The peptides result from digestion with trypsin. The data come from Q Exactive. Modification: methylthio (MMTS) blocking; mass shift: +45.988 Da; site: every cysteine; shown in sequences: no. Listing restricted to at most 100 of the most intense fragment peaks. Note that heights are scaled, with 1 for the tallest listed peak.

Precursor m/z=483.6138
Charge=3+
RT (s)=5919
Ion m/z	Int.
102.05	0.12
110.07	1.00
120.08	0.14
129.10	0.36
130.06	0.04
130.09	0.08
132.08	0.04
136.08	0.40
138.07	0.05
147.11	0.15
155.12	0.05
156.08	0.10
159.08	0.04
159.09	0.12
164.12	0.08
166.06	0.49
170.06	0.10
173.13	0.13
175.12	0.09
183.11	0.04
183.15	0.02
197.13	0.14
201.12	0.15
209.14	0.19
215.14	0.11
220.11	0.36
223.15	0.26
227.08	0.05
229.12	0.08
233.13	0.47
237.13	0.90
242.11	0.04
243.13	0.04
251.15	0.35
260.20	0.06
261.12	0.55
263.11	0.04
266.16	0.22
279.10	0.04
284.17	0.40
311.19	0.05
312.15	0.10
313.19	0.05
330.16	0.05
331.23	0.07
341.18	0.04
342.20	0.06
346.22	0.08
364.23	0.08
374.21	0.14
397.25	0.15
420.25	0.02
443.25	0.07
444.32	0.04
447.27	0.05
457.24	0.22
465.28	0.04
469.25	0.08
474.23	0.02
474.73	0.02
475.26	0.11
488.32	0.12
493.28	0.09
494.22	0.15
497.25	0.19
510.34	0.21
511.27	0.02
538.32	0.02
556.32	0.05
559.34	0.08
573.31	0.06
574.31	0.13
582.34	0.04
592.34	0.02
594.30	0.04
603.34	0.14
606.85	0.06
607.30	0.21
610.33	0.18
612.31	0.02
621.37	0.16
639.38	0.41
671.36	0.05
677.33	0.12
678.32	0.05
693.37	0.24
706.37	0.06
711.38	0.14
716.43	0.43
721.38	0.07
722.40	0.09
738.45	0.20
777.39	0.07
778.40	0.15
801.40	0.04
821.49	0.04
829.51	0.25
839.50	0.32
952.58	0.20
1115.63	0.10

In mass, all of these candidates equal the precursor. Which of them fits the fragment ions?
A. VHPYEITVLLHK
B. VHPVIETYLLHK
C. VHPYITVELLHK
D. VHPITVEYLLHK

Selected: C, VHPYITVELLHK.

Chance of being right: 0.99
Peak identities: [(110.07, "immonium H"), (237.13, "b2"), (639.38, "y5"), (136.08, "immonium Y"), (284.17, "y2"), (129.10, "y1-H2O"), (839.50, "y7"), (693.37, "b6-H2O"), (266.16, "y2-H2O"), (510.34, "y4"), (952.58, "y8"), (738.45, "y6"), (497.25, "b4"), (209.14, "a2"), (610.33, "b5"), (621.37, "y5-H2O"), (147.11, "y1"), (397.25, "y3"), (711.38, "b6"), (374.21, "int(PYI)"), (102.05, "immonium E"), (475.26, "int(PYIT)"), (1115.63, "y9"), (312.15, "int(TVE-H2O)"), (493.28, "int(ELLH)"), (130.09, "y1-NH3"), (364.23, "int(LLH)"), (469.25, "a4"), (443.25, "int(ITVE)"), (342.20, "int(VEL)"), (606.85, "y10 2+"), (330.16, "int(TVE)"), (311.19, "y5-H2O 2+"), (582.34, "a5"), (821.49, "y7-H2O"), (420.25, "y7 2+")]
Likely co-fragmented peptide: ELYDIALK (2+), giving b2 243.13, y2 260.20, y3 331.23, y4 444.32, y5 559.34, y6 722.40